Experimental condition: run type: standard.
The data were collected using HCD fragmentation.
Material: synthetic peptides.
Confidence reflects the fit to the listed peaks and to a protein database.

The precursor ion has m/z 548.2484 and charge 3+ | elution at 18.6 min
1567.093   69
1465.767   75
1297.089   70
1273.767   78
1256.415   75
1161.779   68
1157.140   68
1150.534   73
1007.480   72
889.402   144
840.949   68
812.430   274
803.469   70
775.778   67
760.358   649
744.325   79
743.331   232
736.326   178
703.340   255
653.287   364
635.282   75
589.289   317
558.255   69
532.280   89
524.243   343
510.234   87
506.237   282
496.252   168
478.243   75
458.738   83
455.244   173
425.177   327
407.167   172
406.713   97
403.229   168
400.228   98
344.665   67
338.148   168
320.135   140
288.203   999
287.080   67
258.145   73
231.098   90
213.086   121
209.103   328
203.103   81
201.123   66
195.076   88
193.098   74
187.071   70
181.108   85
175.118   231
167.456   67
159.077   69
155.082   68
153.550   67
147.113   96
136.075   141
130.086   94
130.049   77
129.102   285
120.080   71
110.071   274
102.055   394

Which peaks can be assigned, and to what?
102.055 imm E; 110.071 imm H; 159.077 EG-CO internal; 175.118 y1; 181.108 a2; 187.071 EG internal; 203.103 ET-CO internal; 209.103 b2; 213.086 ET-H2O internal; 231.098 ET internal; 288.203 y2; 320.135 b3-H2O; 338.148 b3; 403.229 y3; 407.167 b4-H2O; 425.177 b4; 496.252 a5; 506.237 b5-H2O; 524.243 b5; 589.289 y5; 635.282 b6-H2O; 653.287 b6; 703.340 y6; 736.326 b7-H2O; 743.331 y7-NH3; 744.325 y14-H2O++; 760.358 y7; 889.402 y8

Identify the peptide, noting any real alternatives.
1. HAESVETEGNGEDLR (very high)

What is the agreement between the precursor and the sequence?
Taking 548.2483 as the calculated m/z, the error equals +0.2 ppm.

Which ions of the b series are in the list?
b2, b3, b4, b5 and b6.

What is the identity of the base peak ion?
What appears at m/z 288.203 is y2, namely the last 2 residues (LR), charge 1+.

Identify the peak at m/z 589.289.
m/z 589.289 is y5: the last 5 residues (GEDLR), charge 1+.